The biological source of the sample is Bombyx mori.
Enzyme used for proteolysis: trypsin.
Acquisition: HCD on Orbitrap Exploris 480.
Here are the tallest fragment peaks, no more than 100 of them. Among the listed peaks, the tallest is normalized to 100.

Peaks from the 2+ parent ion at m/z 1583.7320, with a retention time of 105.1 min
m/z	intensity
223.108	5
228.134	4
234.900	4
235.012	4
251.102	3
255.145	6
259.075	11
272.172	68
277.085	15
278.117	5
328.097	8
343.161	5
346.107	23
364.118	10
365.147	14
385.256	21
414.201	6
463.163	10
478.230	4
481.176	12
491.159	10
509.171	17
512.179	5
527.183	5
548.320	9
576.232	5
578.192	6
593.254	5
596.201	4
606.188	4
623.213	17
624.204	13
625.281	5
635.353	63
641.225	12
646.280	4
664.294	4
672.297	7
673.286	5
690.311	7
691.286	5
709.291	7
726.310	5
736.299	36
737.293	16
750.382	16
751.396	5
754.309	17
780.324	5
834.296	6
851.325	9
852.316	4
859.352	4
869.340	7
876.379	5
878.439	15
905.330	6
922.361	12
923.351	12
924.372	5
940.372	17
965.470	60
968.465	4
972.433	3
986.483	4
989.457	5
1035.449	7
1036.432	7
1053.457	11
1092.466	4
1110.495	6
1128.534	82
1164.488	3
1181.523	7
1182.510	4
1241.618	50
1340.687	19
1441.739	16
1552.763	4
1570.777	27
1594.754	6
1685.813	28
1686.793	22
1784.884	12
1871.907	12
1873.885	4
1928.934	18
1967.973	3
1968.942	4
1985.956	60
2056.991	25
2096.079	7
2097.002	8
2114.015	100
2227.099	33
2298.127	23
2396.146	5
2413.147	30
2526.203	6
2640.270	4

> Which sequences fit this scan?
EM[Oxidation]SYNIDALGAGGSVDETVIYSQDSYLPR
Probability correct: 99%

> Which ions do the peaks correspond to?
y20	2114.015
y9	1128.534
y2	272.172
y5	635.353
y8	965.470
y18	1985.956
y10	1241.618
b6-H2O	736.299
y21	2227.099
y23	2413.147
y14	1685.813
y13	1570.777
y19	2056.991
b3-H2O	346.107
y22	2298.127
y3	385.256
y11	1340.687
y17	1928.934
b4-H2O	509.171
b5-H2O	623.213
b8	940.372
b6	754.309
y12	1441.739
y6	750.382
b2	277.085
y7	878.439
internal-SYN	365.147
b5-NH3	624.204
y16	1871.907
b8-H2O	922.361
b8-NH3	923.351
b5	641.225
y15	1784.884
b9	1053.457
b2-H2O	259.075
b3	364.118
b7-H2O	851.325
y4	548.320
y20-NH3	2097.002
b7	869.340
b11	1181.523
b9-H2O	1035.449
b6-CH4SO	690.311
b9-NH3	1036.432
internal-NIDA	414.201
y2-NH3	255.145
internal-YN	278.117
y23-NH3	2396.146
a6	726.310
b4	527.183
internal-SY-CO	223.108
b9-CH4SO	989.457
internal-M[Oxidation]SYN	512.179
internal-NID	343.161
b8-CH4SO	876.379
internal-NI	228.134
y25	2640.270
y18-NH3	1968.942
internal-SYNI	478.230
b7-NH3	852.316
y13-H2O	1552.763
b10-H2O	1092.466
b11-NH3	1164.488
internal-SY	251.102